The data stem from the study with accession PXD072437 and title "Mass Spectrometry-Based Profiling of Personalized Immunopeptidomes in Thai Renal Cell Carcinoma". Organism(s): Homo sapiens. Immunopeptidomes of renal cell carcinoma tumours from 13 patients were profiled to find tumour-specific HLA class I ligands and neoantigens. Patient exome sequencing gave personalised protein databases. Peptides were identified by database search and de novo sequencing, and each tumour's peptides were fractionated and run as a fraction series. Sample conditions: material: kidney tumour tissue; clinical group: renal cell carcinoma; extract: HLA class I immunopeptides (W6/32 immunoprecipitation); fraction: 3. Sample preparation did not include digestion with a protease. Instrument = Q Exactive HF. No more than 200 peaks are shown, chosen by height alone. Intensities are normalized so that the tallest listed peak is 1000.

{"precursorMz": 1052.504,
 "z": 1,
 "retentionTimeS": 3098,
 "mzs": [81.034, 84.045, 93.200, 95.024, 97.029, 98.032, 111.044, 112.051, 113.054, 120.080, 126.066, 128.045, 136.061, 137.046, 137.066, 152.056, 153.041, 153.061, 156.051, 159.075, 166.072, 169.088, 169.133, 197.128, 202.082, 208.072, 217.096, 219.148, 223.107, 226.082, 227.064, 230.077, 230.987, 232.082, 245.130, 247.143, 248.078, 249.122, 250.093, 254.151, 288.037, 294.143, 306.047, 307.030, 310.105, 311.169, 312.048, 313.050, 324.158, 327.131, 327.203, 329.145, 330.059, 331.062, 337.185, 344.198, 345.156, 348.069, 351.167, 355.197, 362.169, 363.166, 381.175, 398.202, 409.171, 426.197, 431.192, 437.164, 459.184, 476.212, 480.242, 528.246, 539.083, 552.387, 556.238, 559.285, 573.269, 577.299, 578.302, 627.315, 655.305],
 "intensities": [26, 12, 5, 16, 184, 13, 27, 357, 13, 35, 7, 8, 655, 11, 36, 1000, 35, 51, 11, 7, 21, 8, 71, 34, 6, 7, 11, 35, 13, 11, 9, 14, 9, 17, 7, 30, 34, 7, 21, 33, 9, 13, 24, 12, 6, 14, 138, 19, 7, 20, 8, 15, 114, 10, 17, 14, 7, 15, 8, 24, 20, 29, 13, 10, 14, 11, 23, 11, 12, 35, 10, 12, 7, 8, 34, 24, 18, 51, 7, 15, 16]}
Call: FVDNPVGTGF
Chance of being right: 90%
Formula: C49H69N11O15 | Backbone bonds with an ion: 7 of 9 | From protein: Retinoid-inducible serine carboxypeptidase (SCPEP1, Q9HB40) | Location: 113-122 | Protein's organism: Homo sapiens | Neutral mass: 1051.497 Da
Matched peaks: 223.11 is y2 | 324.16 is y3 | 381.18 is y4 | 480.24 is y5 | 577.30 is y6 | 247.14 is b2 | 362.17 is b3 | 476.21 is b4 | 573.27 is b5 | 363.17 is y4-18 | 559.29 is y6-18 | 556.24 is b5-17 | 655.31 is b6-17 | 219.15 is a2 | 120.08 is F immonium | 578.30 is y6 iso1